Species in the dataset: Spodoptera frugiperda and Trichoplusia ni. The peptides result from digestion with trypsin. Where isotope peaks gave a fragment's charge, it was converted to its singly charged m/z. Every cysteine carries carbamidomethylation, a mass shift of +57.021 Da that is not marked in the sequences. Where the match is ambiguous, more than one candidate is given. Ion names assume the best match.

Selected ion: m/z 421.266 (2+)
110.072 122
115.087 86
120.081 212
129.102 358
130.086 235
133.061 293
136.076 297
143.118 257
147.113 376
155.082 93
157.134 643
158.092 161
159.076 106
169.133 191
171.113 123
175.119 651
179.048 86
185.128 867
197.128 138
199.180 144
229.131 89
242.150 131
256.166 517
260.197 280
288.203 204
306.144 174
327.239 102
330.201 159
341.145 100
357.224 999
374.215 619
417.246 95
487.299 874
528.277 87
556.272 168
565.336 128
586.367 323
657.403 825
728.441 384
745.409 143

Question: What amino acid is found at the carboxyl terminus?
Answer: It is arginine (R).

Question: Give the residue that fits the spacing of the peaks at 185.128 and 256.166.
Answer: The observed gap, 71.038, agrees with the residue mass of alanine (A), 71.037.

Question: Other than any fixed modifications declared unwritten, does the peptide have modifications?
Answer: Nope.

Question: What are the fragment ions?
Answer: 175.119: y1 +R; 374.215: y4 +GAA; 487.299: y5 +L; 586.367: y6 +V; 657.403: y7 +A; 728.441: y8 +A; 185.128: b2 +LA; 256.166: b3 +A; 158.092: y1-NH3; 229.131: y2-NH3; 157.134: a2; 143.118: AV-CO internal; 171.113: AV internal; 242.150: AAV internal

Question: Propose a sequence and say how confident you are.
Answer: LAAVLGAAR, probability 0.99

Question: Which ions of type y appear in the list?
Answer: y1, y4, y5, y6, y7 and y8.

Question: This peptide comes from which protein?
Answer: U3 small nucleolar RNA-associated protein 25 homolog (LOC118275546, A0A9R0DE05, Spodoptera frugiperda), residues 724 to 732 (other genes whose proteins hold it: 1).

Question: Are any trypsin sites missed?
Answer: It has none.

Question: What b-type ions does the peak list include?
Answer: b2 and b3.